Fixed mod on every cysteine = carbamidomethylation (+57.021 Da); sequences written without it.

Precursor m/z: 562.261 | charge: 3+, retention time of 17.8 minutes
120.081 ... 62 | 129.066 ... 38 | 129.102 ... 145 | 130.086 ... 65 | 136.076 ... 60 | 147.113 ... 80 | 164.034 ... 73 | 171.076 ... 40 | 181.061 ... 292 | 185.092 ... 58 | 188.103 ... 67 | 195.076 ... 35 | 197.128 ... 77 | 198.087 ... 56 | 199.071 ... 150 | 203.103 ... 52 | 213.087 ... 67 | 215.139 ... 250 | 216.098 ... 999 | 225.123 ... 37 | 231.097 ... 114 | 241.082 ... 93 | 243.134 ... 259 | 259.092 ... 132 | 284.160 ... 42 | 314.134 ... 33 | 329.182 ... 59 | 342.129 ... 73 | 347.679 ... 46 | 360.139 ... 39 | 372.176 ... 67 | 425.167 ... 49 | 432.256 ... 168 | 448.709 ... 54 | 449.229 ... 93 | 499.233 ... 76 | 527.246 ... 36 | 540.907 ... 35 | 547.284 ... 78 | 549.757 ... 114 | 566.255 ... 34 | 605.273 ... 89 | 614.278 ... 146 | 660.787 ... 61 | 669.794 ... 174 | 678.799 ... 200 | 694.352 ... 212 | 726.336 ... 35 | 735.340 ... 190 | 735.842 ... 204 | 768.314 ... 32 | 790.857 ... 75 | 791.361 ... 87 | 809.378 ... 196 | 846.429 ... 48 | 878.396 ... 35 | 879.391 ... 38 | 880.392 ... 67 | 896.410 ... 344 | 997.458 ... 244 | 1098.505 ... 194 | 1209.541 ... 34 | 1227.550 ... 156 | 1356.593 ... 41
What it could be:
- SQIEETTSDFDREK | firm, 99%
Chemical formula: C69H109N19O30; Monoisotopic mass: 1683.7588 Da; Intensity explained: 84%; Cleavages seen: 11 of 13; Species: Acetivibrio thermocellus; Neutral mass: 1683.761 Da
Peak identities:
mz,ion
120.081,immonium F
129.102,y1-H2O
130.086,y1-NH3
147.113,y1
185.092,internal-TT-H2O
188.103,a2
198.087,b2-H2O
199.071,b2-NH3
203.103,internal-TT
213.087,internal-ET-H2O
215.139,internal-IE-CO
216.098,b2
225.123,internal-IE-H2O
231.097,internal-ET
241.082,internal-EE-H2O
243.134,internal-IE
259.092,internal-EE
329.182,b3
342.129,internal-EET-H2O
347.679,y5++
360.139,internal-EET
372.176,internal-IEE
432.256,y3
448.709,y7++
499.233,y8++
547.284,y4
549.757,y9++
605.273,y10-H2O++
614.278,y10++
669.794,y11-H2O++
678.799,y11++
694.352,y5
726.336,y12-H2O++
735.340,y12++
735.842,y12++ M+1
790.857,y13-NH3++
791.361,y6-H2O
809.378,y6
878.396,y7-H2O
879.391,y7-NH3
896.410,y7
997.458,y8
1098.505,y9
1209.541,y10-H2O
1227.550,y10
1356.593,y11

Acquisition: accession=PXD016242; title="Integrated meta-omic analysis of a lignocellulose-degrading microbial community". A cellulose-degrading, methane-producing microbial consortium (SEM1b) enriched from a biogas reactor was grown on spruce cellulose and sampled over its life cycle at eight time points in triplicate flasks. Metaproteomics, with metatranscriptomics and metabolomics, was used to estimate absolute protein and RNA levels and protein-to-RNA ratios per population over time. Recorded for this sample: organism: SEM1b microbial consortium (Ruminiclostridium thermocellum, Coprothermobacter proteolyticus, Methanothermobacter thermautotrophicus and others); material: cells from culture; medium: spruce cellulose medium; time: 23 h. The peptides come from proteins digested with trypsin. Recorded with HCD fragmentation (instrument: Q Exactive).